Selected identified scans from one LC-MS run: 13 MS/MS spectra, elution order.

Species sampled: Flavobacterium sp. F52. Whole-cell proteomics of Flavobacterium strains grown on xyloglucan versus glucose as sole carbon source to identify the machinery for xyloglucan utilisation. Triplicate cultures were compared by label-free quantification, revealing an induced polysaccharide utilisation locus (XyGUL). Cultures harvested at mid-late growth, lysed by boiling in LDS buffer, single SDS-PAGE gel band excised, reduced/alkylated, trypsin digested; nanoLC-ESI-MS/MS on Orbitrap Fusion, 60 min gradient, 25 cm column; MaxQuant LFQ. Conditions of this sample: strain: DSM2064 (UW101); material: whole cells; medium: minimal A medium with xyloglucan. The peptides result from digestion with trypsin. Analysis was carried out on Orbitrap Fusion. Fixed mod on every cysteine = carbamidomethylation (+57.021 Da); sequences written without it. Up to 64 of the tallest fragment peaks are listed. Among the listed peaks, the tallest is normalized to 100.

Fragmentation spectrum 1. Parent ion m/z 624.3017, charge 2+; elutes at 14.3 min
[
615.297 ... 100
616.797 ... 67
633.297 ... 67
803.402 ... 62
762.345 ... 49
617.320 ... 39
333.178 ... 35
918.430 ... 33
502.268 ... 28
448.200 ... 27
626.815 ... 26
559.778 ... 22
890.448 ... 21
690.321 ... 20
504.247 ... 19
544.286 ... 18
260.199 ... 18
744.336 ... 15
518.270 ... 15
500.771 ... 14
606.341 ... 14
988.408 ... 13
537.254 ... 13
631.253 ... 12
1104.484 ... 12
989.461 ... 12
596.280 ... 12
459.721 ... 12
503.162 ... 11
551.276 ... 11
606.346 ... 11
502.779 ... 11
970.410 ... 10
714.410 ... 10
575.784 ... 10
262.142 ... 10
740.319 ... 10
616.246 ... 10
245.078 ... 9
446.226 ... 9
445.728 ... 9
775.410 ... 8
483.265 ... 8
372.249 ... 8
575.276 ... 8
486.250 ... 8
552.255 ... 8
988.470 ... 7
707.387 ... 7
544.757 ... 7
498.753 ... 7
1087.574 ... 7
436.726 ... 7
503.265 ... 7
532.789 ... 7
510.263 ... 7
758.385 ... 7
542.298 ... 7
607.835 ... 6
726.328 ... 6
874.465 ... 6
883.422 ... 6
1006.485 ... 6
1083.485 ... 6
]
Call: EDLKEDEEIK, probability 0.99
Precursor mass error: -3.2 ppm | Share of listed intensity explained: 38% | Backbone bonds with an ion: 6 of 9 | Order not shown by the fragments: D6-E8, I9-K10
Annotated peaks:
y2	260.199
y5	633.297
y6	762.345
y7	890.448
y7^2	445.728
y8^2	502.268
y9^2	559.778
b2	245.078
b4	486.250
b5	615.297
b8	988.408
y6-H2O	744.336
y7-H2O^2	436.726
y9-NH3^2	551.276
b8-H2O	970.410
b9-H2O	1083.485
int(EDEE)	503.162
y7^2+i	446.226

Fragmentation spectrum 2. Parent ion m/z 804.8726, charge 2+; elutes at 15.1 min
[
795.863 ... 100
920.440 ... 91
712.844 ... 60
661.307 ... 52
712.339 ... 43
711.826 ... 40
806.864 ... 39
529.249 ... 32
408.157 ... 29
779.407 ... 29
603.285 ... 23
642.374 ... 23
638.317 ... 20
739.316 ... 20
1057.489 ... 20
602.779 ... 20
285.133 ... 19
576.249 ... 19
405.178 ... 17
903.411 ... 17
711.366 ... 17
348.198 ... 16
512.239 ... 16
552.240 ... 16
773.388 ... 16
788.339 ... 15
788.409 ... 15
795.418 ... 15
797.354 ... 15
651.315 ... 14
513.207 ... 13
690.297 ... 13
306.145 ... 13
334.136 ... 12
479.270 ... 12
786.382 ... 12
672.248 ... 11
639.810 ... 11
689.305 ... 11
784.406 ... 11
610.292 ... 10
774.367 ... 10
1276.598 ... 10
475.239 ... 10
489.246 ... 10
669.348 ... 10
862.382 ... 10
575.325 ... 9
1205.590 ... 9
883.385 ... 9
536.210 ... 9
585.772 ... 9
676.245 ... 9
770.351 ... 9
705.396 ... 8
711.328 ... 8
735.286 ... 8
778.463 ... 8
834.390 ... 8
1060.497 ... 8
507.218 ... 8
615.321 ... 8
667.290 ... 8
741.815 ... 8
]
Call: ADFAFHGSETENKR, probability 0.90
Precursor mass error: -1.4 ppm | Share of listed intensity explained: 41% | Backbone bonds with an ion: 5 of 13 | Order not shown by the fragments: A1-D2, G7-R14
Annotated peaks:
y8	920.440
y9	1057.489
y9^2	529.249
y10^2	602.779
y11^2	638.317
y12^2	711.826
b3	334.136
b4	405.178
b5	552.240
b6	689.305
y8-NH3	903.411
a3	306.145
a6	661.307
p-H2O^2	795.863
y10^2+i	603.285

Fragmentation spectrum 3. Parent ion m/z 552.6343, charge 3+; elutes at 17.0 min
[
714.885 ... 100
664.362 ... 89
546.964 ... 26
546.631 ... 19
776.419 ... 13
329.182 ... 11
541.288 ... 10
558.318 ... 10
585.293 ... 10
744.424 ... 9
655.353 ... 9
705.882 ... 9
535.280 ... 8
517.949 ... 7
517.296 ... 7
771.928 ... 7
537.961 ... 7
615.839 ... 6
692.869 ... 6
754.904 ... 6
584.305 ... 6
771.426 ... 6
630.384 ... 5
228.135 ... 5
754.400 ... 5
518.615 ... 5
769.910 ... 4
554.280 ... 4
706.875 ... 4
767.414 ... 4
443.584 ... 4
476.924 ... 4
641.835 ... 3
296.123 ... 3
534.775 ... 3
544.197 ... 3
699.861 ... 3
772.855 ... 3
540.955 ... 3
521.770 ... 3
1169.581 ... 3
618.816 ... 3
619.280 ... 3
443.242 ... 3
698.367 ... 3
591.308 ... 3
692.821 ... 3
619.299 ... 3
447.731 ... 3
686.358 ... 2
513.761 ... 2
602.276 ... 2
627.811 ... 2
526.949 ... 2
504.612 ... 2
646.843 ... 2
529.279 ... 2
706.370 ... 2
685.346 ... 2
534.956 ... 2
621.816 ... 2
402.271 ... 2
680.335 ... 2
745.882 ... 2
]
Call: NLTPDKDKNIDAAIK, probability 0.99
Precursor mass error: -4.8 ppm | Share of listed intensity explained: 68% | Backbone bonds with an ion: 9 of 14 | Order not shown by the fragments: K6-K8, A12-K15
Annotated peaks:
y4	402.271
y5	517.296
y6	630.384
y7	744.424
y10^2	558.318
y11^2	615.839
y12^2	664.362
y12^3	443.242
y13^2	714.885
y13^3	476.924
y14^2	771.426
b2	228.135
b3	329.182
b9^2	513.761
b11^2	627.811
y12-H2O^2	655.353
y13-H2O^2	705.882
y13-NH3^2	706.370
b8-H2O^2	447.731
b11-H2O^2	618.816
b11-NH3^2	619.299
p-H2O^3	546.631
p-NH3^3	546.964
int(PDKDK)	584.305
y14^2+i	771.928

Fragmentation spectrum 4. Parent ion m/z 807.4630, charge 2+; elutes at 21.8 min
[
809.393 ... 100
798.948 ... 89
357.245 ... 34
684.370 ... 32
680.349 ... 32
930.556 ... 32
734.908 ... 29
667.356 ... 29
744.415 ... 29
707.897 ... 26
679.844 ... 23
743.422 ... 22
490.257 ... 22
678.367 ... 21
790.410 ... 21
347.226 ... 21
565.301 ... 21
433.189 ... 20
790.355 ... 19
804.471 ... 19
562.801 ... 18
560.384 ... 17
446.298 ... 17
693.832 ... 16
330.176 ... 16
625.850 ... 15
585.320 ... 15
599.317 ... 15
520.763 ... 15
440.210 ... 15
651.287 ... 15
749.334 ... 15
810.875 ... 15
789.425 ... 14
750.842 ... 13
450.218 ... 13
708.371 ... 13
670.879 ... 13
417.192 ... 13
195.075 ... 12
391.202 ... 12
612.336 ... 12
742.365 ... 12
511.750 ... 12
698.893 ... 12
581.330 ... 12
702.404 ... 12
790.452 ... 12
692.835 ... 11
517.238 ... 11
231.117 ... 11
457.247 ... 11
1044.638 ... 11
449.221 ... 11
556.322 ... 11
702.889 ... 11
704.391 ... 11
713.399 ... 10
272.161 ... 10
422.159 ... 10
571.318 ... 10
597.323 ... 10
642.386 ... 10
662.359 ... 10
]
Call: KAEQNLKNELVSLK, probability 0.90
Precursor mass error: -2.1 ppm | Share of listed intensity explained: 27% | Backbone bonds with an ion: 6 of 13 | Order not shown by the fragments: E3-Q4, N5-L6, K7-L10, S12-K14
Annotated peaks:
y3	347.226
y4	446.298
y8	930.556
y12^2	707.897
y13^2	743.422
b4	457.247
b6	684.370
y12-H2O^2	698.893
y13-NH3^2	734.908
b4-NH3	440.210
b11-NH3^2	625.850
p-NH3^2	798.948

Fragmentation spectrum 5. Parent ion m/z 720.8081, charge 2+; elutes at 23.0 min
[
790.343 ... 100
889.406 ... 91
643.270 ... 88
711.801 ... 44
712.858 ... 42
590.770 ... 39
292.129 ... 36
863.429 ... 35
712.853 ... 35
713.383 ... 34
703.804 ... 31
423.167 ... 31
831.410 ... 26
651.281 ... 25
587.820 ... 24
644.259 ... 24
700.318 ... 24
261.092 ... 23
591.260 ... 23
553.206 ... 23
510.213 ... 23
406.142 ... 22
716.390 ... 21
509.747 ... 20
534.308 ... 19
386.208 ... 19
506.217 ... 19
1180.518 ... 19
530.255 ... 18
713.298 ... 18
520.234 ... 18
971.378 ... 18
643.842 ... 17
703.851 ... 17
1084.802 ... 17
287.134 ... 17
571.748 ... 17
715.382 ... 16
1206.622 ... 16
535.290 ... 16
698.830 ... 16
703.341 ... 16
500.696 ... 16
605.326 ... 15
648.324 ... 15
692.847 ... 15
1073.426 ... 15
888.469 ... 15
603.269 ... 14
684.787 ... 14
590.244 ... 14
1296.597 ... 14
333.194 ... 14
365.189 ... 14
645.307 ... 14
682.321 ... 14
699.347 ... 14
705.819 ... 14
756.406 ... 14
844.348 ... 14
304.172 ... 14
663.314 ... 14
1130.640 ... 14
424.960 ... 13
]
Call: EMYQVFNCGHR, probability 0.90
Precursor mass error: -4.0 ppm | Share of listed intensity explained: 32% | Backbone bonds with an ion: 4 of 10 | Order not shown by the fragments: E1-M2, Y3-Q4, N7-R11
Annotated peaks:
y5	643.270
y6	790.343
y7	889.406
y9	1180.518
y9^2	590.770
b2	261.092
b5	651.281
b3-H2O	406.142
p-H2O^2	711.801
int(MYQ)	423.167

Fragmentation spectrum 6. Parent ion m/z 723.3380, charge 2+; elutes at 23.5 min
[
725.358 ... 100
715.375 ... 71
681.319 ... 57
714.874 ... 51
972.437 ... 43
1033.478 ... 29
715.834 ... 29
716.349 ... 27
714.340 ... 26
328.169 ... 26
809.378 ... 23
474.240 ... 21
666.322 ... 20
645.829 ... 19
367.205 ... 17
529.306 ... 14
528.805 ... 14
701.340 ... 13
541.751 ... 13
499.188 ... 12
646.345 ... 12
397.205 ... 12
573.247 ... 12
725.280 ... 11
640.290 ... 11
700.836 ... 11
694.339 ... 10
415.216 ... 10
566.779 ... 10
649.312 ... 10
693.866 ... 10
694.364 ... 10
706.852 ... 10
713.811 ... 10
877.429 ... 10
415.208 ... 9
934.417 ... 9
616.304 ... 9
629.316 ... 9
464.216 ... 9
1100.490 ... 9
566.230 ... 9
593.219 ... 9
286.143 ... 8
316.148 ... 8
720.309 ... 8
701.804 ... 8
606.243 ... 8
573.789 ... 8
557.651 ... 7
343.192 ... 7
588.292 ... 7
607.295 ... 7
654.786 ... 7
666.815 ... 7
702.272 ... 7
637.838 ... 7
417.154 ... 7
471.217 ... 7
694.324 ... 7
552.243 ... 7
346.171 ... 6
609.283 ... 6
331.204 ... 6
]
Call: MTLQYQGEQYGK, probability 0.90
Precursor mass error: -2.9 ppm | Share of listed intensity explained: 23% | Backbone bonds with an ion: 5 of 11 | Order not shown by the fragments: M1-T2, G7-K12
Annotated peaks:
y6	681.319
y7	809.378
y8	972.437
y9	1100.490
y10^2	607.295
b4	474.240
y9-H2O^2	541.751
y11-NH3^2	649.312
b3-H2O	328.169
p-H2O^2	714.340

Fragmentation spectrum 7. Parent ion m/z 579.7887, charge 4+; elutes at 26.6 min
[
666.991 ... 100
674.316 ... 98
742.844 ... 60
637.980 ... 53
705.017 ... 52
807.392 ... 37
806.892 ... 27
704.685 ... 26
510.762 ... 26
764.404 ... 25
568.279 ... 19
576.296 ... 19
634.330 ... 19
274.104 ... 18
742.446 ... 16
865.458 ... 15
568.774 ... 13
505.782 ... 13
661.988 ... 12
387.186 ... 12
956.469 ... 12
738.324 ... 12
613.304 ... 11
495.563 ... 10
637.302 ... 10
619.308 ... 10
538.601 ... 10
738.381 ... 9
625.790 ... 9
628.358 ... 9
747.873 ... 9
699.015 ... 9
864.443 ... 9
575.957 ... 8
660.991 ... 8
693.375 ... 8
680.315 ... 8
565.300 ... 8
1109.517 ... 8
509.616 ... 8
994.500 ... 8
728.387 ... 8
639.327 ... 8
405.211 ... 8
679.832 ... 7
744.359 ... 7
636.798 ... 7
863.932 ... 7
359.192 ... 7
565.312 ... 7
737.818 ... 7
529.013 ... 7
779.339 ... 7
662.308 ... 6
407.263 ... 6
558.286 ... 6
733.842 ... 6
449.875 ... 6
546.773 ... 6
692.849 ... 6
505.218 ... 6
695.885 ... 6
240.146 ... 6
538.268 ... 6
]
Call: GFISGEIKHPDDLAENDFRR, probability 0.99
Precursor mass error: -1.6 ppm | Share of listed intensity explained: 60% | Backbone bonds with an ion: 10 of 19 | Order not shown by the fragments: G1-F2, G5-E6, L13-R20
Annotated peaks:
y8^2	510.762
y9^2	568.279
y10^2	625.790
y11^2	674.316
y11^3	449.875
y12^2	742.844
y12^3	495.563
y13^2	806.892
y13^3	538.268
y14^3	575.957
y16^2	956.469
y16^3	637.980
y17^3	666.991
y18^3	704.685
b4	405.211
y12-H2O^2	733.842
int(SGE)	274.104
int(ISGE)	387.186
y13^3+i	538.601
y18^3+i	705.017
y13^2+i	807.392

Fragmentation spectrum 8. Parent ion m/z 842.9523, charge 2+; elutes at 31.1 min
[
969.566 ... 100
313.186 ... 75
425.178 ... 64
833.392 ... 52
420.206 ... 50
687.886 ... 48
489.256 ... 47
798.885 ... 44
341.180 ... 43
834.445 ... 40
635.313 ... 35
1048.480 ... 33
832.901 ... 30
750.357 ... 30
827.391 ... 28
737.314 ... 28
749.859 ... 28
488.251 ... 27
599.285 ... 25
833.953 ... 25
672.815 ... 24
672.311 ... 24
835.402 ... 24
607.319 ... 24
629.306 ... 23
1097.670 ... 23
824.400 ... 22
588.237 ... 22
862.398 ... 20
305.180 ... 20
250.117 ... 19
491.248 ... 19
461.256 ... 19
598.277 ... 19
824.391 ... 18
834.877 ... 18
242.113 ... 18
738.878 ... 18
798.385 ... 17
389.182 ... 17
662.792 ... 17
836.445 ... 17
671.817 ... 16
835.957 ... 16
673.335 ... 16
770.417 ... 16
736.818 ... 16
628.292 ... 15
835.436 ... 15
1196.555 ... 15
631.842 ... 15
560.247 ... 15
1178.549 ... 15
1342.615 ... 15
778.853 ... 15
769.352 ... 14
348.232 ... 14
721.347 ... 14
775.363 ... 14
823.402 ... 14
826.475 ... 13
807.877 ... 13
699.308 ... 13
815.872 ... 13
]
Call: FYNYKPNNIALSLK, probability 0.90
Precursor mass error: -5.0 ppm | Share of listed intensity explained: 22% | Backbone bonds with an ion: 4 of 13 | Order not shown by the fragments: F1-Y2, P6-K14
Annotated peaks:
y9	969.566
y10	1097.670
y12^2	687.886
b3	425.178
b4	588.237
b5-NH3	699.308
a4	560.247
p-H2O^2	833.953
p-NH3^2	834.445

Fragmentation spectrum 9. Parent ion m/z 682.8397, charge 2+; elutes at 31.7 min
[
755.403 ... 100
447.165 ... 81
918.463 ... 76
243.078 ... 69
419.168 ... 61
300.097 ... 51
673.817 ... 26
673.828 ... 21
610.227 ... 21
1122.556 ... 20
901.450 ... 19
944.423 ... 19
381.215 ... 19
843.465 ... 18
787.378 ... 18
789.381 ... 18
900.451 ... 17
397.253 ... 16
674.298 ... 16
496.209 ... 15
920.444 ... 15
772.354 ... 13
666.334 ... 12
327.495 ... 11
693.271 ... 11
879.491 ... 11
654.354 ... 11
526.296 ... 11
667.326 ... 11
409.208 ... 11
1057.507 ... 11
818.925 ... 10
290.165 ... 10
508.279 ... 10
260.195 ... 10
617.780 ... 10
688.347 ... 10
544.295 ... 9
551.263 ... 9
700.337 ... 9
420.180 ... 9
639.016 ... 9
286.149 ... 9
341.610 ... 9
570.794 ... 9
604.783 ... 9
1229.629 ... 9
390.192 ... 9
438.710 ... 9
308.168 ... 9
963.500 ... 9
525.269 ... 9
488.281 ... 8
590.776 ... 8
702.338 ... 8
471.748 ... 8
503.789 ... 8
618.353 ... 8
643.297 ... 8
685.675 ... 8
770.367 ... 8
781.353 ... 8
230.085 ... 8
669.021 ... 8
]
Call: HGLIYDAAYWR, probability 0.90
Precursor mass error: -1.8 ppm | Share of listed intensity explained: 7% | Backbone bonds with an ion: 4 of 10 | Order not shown by the fragments: H1-L3, A7-R11
Annotated peaks:
y5	666.334
y6	781.353
y7	944.423
y8	1057.507
b3	308.168
p-H2O^2	673.828

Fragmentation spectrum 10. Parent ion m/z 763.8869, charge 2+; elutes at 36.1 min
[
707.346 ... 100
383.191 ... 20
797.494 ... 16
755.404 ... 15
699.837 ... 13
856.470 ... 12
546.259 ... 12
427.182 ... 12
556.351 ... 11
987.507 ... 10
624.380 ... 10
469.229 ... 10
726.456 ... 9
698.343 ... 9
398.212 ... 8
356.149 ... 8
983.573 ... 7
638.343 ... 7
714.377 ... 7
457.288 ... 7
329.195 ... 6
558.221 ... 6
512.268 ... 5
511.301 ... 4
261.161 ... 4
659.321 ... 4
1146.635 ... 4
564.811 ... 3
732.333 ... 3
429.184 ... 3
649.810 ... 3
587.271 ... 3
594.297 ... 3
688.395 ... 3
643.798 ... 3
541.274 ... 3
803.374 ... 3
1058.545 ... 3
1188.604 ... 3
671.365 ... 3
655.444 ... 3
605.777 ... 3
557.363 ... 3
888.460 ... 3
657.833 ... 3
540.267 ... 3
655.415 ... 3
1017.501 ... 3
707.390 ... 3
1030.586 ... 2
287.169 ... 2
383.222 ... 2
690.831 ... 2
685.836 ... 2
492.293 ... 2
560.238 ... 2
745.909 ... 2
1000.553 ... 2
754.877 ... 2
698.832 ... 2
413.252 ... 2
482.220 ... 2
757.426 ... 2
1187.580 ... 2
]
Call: IPEEAMTMILHGGK, probability 0.99
Precursor mass error: -2.6 ppm | Share of listed intensity explained: 48% | Backbone bonds with an ion: 9 of 13 | Order not shown by the fragments: P2-E3, T7-M8, H11-G13
Annotated peaks:
y4	398.212
y5	511.301
y6	624.380
y8	856.470
y9	987.507
y10	1058.545
y11	1187.580
y11^2	594.297
y13^2	707.346
b4	469.229
b5	540.267
b13^2	690.831
y12-H2O^2	649.810
y13-H2O^2	698.343
y13-NH3^2	698.832
a5	512.268
p-H2O^2	754.877
int(PEEA)	427.182
int(PEEAM)	558.221

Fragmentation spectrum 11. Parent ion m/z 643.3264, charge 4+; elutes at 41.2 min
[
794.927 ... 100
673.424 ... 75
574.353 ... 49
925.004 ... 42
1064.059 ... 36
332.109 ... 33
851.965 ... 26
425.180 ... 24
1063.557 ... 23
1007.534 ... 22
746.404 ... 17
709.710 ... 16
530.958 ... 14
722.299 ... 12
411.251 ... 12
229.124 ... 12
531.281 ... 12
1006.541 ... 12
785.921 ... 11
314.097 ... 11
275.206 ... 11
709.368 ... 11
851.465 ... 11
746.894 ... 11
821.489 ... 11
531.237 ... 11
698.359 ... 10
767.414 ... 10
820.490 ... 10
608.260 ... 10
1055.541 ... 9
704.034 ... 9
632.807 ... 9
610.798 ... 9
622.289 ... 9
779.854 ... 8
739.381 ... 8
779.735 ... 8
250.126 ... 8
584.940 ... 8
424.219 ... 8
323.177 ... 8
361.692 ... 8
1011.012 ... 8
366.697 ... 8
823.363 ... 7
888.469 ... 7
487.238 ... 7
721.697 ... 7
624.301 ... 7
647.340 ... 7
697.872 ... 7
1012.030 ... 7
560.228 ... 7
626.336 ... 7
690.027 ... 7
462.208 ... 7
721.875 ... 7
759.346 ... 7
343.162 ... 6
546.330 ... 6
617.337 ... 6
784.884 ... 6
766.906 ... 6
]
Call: SEDINYFIPHVSSNFFVEGLKK, probability 0.99
Precursor mass error: -3.4 ppm | Share of listed intensity explained: 55% | Backbone bonds with an ion: 11 of 21 | Order not shown by the fragments: S1-D3, H10-F15, E18-L20
Annotated peaks:
y2	275.206
y5	574.353
y6	673.424
y7	820.490
y13^2	746.404
y14^2	794.927
y15^2	851.465
y16^2	925.004
y17^2	1006.541
y18^2	1063.557
y18^3	709.368
b3	332.109
b6	722.299
y14-H2O^2	785.921
b3-H2O	314.097
int(DIN)	343.162
int(NYF)	425.180
y7+i	821.489
y18^2+i	1064.059

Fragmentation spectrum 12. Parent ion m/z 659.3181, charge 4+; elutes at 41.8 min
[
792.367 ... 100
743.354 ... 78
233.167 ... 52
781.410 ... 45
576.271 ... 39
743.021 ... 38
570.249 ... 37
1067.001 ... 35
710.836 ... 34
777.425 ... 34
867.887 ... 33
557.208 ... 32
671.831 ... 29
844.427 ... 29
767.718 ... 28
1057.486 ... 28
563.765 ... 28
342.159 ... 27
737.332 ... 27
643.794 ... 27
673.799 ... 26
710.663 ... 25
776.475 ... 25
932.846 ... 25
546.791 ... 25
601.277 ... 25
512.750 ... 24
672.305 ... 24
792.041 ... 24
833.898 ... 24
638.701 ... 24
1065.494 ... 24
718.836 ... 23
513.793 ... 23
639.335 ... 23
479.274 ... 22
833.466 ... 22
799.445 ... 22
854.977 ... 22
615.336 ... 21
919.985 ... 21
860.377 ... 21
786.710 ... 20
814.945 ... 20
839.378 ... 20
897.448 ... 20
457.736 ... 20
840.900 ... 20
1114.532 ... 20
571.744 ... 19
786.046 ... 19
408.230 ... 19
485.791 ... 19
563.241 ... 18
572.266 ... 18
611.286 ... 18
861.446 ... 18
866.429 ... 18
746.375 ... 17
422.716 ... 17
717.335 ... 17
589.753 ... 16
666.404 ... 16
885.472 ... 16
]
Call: FIFPPHDFSIANCMITNFHTPK, probability 0.90
Precursor mass error: -4.8 ppm | Share of listed intensity explained: 20% | Backbone bonds with an ion: 6 of 21 | Source protein: S-adenosylmethionine:tRNA ribosyltransferase-isomerase (queA, A0A1G5K634) | Location: 288-309 | Order not shown by the fragments: F1-I2, P5-I10, A11-M14, T16-K22
Annotated peaks:
y7	844.427
y7^2	422.716
y12^2	717.335
y18^2	1065.494
y18^3	710.663
y19^3	743.021
y20^3	792.041
b3	408.230
b14^2	839.378
a2	233.167
y19^3+i	743.354

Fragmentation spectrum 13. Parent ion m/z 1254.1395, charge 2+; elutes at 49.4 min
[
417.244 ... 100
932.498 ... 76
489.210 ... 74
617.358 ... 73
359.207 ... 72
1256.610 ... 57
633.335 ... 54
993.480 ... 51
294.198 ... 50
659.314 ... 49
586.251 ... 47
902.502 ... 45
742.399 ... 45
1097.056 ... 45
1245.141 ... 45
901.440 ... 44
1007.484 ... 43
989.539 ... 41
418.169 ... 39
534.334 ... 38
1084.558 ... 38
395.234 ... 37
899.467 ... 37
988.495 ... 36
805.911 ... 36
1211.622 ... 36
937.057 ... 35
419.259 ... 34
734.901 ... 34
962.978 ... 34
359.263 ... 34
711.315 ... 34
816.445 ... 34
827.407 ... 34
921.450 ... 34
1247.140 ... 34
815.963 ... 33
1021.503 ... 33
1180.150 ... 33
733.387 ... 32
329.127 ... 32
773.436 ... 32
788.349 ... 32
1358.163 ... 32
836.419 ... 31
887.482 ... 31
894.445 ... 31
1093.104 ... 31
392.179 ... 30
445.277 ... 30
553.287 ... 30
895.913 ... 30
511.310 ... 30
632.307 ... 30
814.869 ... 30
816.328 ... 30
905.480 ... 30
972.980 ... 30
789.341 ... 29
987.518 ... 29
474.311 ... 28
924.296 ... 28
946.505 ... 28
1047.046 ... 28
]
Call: ASMQAGIEIGFDSNTALAIAAQTVK, probability 0.90
Precursor mass error: -3.7 ppm | Share of listed intensity explained: 14% | Backbone bonds with an ion: 6 of 24 | Source protein: Pyrroline-5-carboxylate reductase (proC, A0ABY0LCJ0) | Location: 178-202 | Order not shown by the fragments: A1-Q4, G6-I7, G10-I19, A20-K25
Annotated peaks:
y6	617.358
b4	418.169
b5	489.210
b7	659.314
b8	788.349
b9	901.440
p-H2O^2	1245.141